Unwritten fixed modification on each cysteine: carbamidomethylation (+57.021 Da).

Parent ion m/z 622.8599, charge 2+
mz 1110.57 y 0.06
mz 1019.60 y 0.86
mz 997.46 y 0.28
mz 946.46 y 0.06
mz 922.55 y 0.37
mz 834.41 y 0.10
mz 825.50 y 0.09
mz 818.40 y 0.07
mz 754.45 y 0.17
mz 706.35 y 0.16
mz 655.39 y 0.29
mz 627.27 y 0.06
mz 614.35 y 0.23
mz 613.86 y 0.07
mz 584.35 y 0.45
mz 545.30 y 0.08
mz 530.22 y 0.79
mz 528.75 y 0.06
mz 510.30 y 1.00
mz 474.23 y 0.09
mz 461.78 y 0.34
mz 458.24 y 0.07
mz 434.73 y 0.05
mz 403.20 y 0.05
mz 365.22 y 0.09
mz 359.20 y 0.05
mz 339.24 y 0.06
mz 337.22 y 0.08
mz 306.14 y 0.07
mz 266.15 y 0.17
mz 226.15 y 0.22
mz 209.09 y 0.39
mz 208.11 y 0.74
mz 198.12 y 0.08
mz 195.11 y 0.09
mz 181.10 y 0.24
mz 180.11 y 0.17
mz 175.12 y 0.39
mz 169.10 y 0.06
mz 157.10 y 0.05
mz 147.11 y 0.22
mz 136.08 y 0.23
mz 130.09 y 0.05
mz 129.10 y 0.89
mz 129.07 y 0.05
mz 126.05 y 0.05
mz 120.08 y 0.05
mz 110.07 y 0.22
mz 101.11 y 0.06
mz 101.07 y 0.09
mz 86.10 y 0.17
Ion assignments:
| m/z | ion |
|---|---|
| 175.12 | y1 |
| 359.20 | y3 |
| 584.35 | y5 |
| 655.39 | y6 |
| 754.45 | y7 |
| 825.50 | y8 |
| 922.55 | y9 |
| 461.78 | y9^2 |
| 1019.60 | y10 |
| 510.30 | y10^2 |
| 208.11 | b2-H2O |
| 209.09 | b2-NH3 |
| 306.14 | b3-NH3 |
| 403.20 | b4-NH3 |
| 474.23 | b5-NH3 |
| 101.07 | a1 |
| 198.12 | a2 |
| 613.86 | precursor-H2O^2 |
| 614.35 | precursor-NH3^2 |
| 169.10 | int. PA |
| 195.11 | int. PP |
| 226.15 | int. PK |
| 266.15 | int. PPA |
| 365.22 | int. PPAV |
| 101.11 | K immonium |
Interpretation: QPPPAVAPKPSR, 99%
Modifications: none | Calculated monoisotopic mass: 1243.7037 Da | Share of listed intensity explained: 60% | Bonds covered: 8 of 11 | Organism: Dreissena polymorpha | Order not shown by the fragments: Q1-P2, P8-K9, P10-S11
Further peaks fit a co-eluting peptide: REEDPKIYQSNTTQR (3+, m/z 622.31): b4 530.22, b5 627.27, y6 706.35, y7 834.41, y8 997.46

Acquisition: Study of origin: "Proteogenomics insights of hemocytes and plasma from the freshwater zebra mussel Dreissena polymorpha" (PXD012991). The origin of the sample is Dreissena polymorpha. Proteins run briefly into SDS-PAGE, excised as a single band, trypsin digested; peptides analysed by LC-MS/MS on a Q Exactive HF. Protease used: trypsin.